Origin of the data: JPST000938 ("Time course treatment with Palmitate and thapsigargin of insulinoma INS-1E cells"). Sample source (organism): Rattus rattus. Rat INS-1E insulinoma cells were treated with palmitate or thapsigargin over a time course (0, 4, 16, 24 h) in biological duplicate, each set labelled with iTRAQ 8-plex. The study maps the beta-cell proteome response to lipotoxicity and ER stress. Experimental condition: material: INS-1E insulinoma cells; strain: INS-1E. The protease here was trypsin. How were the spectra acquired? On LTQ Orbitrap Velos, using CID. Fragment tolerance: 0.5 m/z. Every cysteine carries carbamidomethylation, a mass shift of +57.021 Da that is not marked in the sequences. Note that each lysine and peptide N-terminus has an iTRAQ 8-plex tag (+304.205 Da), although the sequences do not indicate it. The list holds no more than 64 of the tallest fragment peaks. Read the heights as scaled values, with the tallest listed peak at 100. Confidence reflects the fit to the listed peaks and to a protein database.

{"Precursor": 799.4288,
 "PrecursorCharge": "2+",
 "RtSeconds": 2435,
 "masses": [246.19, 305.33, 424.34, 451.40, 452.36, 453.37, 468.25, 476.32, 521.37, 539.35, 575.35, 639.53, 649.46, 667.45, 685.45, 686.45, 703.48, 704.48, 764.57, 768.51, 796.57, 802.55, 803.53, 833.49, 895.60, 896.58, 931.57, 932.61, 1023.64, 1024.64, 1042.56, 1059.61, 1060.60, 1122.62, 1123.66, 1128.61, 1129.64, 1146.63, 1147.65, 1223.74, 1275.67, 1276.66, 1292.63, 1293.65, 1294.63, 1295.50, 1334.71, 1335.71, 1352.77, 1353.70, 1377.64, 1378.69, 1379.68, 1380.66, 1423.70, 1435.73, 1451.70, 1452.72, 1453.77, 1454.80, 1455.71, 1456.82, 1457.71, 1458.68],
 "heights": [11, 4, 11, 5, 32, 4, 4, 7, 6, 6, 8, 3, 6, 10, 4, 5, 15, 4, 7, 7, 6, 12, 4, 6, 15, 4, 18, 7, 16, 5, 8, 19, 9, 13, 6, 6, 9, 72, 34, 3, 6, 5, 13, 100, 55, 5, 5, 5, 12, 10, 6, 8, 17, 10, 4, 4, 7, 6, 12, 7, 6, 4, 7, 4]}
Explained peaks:
mz,ion
246.19,y2 +AR
476.32,y4 +TE
575.35,y5 +V
703.48,y6 +Q
802.55,y7 +V
931.57,y8 +E
1059.61,y9 +Q
1146.63,y10 +S
452.36,b1 +F
539.35,b2 +S
667.45,b3 +Q
796.57,b4 +E
895.60,b5 +V
1023.64,b6 +Q
1122.62,b7 +V
1223.74,b8 +T
1352.77,b9 +E
1423.70,b10 +A
685.45,y6-H2O
686.45,y6-NH3
1042.56,y9-NH3
1128.61,y10-H2O
1129.64,y10-NH3
521.37,b2-H2O
649.46,b3-H2O
1334.71,b9-H2O
424.34,a1
639.53,a3
768.51,a4
453.37,b1 isotope
704.48,y6 isotope
803.53,y7 isotope
896.58,b5 isotope
932.61,y8 isotope
1024.64,b6 isotope
1060.60,y9 isotope
1123.66,b7 isotope
1147.65,y10 isotope
1353.70,b9 isotope
Call: FSQEVQVTEAR
Assignment confidence: firm, 99%
Elemental formula: C62[13C]7H112N19[15N]O23
Error: +1.0 ppm
Bond coverage: 10 of 10
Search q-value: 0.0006